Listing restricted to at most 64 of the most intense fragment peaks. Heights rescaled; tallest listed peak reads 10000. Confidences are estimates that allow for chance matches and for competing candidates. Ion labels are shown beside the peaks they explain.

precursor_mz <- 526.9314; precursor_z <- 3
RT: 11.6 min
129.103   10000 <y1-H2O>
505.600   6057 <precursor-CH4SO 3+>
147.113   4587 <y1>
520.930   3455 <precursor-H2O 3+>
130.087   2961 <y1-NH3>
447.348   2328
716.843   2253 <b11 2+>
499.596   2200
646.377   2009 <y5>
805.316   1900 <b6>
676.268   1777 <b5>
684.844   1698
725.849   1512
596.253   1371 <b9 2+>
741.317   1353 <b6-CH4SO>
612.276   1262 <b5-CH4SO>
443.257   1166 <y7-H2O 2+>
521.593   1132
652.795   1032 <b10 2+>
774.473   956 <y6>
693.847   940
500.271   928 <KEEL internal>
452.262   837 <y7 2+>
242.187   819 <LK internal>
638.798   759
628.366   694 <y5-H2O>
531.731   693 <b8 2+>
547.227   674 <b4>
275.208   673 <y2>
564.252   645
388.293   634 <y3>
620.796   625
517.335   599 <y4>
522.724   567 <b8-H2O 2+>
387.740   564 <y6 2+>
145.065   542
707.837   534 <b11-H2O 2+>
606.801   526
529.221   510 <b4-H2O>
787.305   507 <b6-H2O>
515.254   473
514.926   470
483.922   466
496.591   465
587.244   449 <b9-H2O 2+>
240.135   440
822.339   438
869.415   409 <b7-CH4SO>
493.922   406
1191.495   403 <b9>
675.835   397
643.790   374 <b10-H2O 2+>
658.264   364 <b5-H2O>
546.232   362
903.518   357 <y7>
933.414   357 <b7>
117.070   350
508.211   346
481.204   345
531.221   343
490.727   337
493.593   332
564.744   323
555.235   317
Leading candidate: ERM(+15.99)NEEKEELKK 0.99
Modified residues: oxidation on M3
Chemical formula: C64H111N19O25S
Error: +0.3 ppm
Matched intensity: 73%
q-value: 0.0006
From protein: TNFAIP3-interacting protein 1 (TNIP1, Q15025)
Observed mass: 1577.772 Da

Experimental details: Organism of origin: Homo sapiens. The sample: strain: HEK293T; material: cells; extract: GST-linear TUBE pulldown, in-gel tryptic digest. The enzyme used for digestion was trypsin. Spectra from Q Exactive, fragmentation method HCD.